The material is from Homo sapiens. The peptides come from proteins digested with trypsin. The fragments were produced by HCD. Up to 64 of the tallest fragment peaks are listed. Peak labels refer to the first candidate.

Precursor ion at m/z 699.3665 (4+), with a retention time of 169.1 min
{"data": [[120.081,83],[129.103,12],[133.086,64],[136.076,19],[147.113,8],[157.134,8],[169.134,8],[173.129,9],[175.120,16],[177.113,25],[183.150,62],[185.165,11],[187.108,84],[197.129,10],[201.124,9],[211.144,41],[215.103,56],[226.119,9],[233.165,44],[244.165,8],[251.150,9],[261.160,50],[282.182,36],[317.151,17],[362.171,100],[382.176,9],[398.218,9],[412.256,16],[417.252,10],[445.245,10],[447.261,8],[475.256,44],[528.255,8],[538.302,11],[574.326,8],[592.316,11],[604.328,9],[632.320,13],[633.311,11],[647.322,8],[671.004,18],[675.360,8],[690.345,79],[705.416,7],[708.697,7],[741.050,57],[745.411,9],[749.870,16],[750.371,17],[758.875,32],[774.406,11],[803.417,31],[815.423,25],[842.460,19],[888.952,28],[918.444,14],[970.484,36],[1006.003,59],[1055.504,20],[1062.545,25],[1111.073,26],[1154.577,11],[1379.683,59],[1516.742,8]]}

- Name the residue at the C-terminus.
  R (arginine).

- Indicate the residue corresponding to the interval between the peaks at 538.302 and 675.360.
  Measured gap 137.058 versus residue mass 137.059: a match to histidine (H).

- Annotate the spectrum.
  y1 175.120, y4 538.302, y5 675.360, y6 803.417, y7 918.444, y8 1055.504, y8++ 528.255, y9 1154.577, y11 1379.683, y11++ 690.345, y12 1516.742, y12++ 758.875, y13++ 815.423, y14++ 888.952, y15++ 970.484, y15+++ 647.322, y16++ 1006.003, y16+++ 671.004, y17++ 1062.545, y17+++ 708.697, y18++ 1111.073, y18+++ 741.050, b2 215.103, b3 362.171, b4 475.256, b5 574.326, y10-NH3++ 633.311, y12-H2O++ 749.870, a2 187.108, a4 447.261, internal VP-CO 169.134, internal VT-CO 173.129, internal PL-CO 183.150, internal VP 197.129, internal VT 201.124, internal PL 211.144, internal PQ 226.119, internal FL-CO 233.165, internal LH 251.150, internal FL 261.160, internal PLA 282.182, internal AYF 382.176, internal FLH 398.218, internal PLAY 445.245, internal PLAYF 592.316, imm(F) 120.081, imm(Y) 136.076, y12-H2O++ isotope 750.371

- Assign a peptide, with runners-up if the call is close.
  DVFLVPLAYFLHPQVHDQHYVTR (99%)